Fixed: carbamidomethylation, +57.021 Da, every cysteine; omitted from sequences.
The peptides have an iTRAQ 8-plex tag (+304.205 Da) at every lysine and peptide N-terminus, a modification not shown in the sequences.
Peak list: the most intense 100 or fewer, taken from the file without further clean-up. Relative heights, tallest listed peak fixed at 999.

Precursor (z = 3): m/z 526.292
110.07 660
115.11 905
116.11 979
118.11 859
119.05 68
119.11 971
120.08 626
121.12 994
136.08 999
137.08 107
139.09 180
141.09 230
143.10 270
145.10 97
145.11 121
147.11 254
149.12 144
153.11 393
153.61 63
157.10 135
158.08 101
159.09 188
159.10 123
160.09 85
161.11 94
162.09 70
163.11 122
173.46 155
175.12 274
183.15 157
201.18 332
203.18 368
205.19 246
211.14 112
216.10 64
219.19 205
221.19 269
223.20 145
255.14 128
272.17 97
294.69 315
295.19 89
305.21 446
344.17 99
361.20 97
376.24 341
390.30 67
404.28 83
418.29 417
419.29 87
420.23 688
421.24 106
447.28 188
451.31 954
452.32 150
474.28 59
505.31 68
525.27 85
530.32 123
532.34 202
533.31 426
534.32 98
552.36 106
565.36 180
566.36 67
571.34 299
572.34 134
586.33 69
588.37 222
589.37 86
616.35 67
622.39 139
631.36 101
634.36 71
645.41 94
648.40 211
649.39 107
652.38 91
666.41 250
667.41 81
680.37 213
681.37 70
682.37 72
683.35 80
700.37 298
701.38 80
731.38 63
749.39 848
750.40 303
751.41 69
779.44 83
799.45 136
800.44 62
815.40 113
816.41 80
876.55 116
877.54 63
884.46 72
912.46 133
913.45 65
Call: AATTLDEPIWR, probability 90%
Share of listed intensity explained: 32%
Bond coverage: 9 of 10
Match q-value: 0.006
Neutral mass: 1575.854 Da
Residues whose order the peaks leave open: none
Ions assigned:
ion	m/z
tag reporter	115.11
tag reporter	116.11
tag reporter	118.11
tag reporter	119.11
tag reporter	121.12
Imm-W	159.09
y1	175.12
y2-17	344.17
y2	361.20
b1	376.24
b2	447.28
y3	474.28
b3-18	530.32
y4	571.34
y4+i	572.34
b4-18	631.36
b4	649.39
y5-18	682.37
y5-17	683.35
y5	700.37
y5+i	701.38
y6	815.40
Probable co-eluting peptide: PMFVVNTNVPR (3+), giving y2 272.17, y5 586.33, b3 680.37, b4 779.44, y7 799.45

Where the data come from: Organism of origin: Sus scrofa domesticus. Sample conditions: run type: fraction series; strain: Duroc x Landrace x Large White crossbred; material: longissimus dorsi skeletal muscle; multiplexed diets: control (1.31% lysine), lysine deficiency (0.83% lysine), lysine rescue, pooled reference; fraction: 14. Digest: trypsin. The peptide ions were fragmented by HCD; the mass spectrometer was Orbitrap Fusion.